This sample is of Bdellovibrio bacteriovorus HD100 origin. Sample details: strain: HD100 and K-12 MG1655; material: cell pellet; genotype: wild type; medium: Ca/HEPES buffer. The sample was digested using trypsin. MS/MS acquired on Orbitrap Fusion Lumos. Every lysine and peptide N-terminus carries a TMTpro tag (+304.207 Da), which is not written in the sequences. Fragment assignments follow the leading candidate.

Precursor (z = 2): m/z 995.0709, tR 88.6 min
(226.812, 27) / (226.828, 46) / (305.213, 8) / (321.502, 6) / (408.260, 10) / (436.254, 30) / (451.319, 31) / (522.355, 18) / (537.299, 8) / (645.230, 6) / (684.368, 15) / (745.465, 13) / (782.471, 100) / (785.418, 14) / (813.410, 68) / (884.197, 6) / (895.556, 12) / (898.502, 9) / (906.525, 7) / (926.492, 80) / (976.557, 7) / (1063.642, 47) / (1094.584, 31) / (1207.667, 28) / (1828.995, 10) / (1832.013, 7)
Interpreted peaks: [(451.319, "y_1 +K"), (522.355, "y_2 +A"), (782.471, "y_4 +PY"), (895.556, "y_5 +L"), (1063.642, "y_7 +PA"), (436.254, "b_1 +M"), (537.299, "b_2 +T"), (684.368, "b_3 +F"), (813.410, "b_4 +E"), (926.492, "b_5 +L"), (1094.584, "b_7 +PA"), (1207.667, "b_8 +L"), (408.260, "a_1"), (785.418, "a_4"), (898.502, "a_5"), (305.213, "intact tag")]
Likeliest peptide: MTFELPALPYAK (confidence 99%)
Formula: C82[13C]14H151N15[15N]4O23S
Theoretical neutral mass: 1988.1302 Da
Error: -1.5 ppm
Share of listed intensity explained: 79%
Backbone bonds with an ion: 9 of 11
Protein: Superoxide dismutase (B9G79_07175, A0A1Z3N7C8)
Residues: 1-12
Protein's organism: Bdellovibrio bacteriovorus
Measured neutral mass: 1988.127 Da